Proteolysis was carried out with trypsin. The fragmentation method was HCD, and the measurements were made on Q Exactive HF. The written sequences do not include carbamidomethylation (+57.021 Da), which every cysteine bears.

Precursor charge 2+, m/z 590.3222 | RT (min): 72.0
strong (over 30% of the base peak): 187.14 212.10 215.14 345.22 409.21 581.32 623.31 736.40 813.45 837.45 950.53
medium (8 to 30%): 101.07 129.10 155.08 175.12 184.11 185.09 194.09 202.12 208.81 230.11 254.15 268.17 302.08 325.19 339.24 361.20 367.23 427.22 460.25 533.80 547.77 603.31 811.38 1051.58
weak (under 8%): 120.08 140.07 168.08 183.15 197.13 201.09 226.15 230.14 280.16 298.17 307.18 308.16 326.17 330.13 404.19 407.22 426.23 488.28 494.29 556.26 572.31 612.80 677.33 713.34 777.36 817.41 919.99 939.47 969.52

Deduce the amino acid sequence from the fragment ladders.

The precursor appears at m/z 590.3222 with charge 2+; its neutral mass is 1178.630 Da.

Beginning at water plus a proton (19.018), read the y ions from the C-terminus:
y1 175.12: +156.10 = R
y3 345.22: +170.10 = a gap that fits A + V, or G + L/I (order open)
y4 460.25: +115.03 = D
y5 623.31: +163.06 = Y
y6 736.40: +113.09 = L/I
y7 837.45: +101.05 = T
y8 950.53: +113.08 = L/I
y9 1051.58: +101.05 = T
Whole peptide (MH+) minus the last y ion: 128.06 = Q

Partial sequence: QTLTLYD[170.10 Da]R. Any L could be I.

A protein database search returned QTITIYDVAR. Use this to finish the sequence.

170.10 Da is VA, whose residues add up to 170.106.
The whole peptide comes to 1178.630 Da, against 1178.630 measured.

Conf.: secure, 99%
Labelled peaks: a1 = 101.07; y1 = 175.12; internal TI-CO = 187.14; internal TI-H2O = 197.13; a2 = 202.12; b2-H2O = 212.10; internal TI = 215.14; b2 = 230.11; b3-H2O = 325.19; b3-NH3 = 326.17; y3 = 345.22; b4-H2O = 426.23; b4-NH3 = 427.22; y4 = 460.25; parent-H2O++ = 581.32; y5 = 623.31; y6 = 736.40; b7-H2O = 817.41; y7 = 837.45; y8 = 950.53; y9 = 1051.58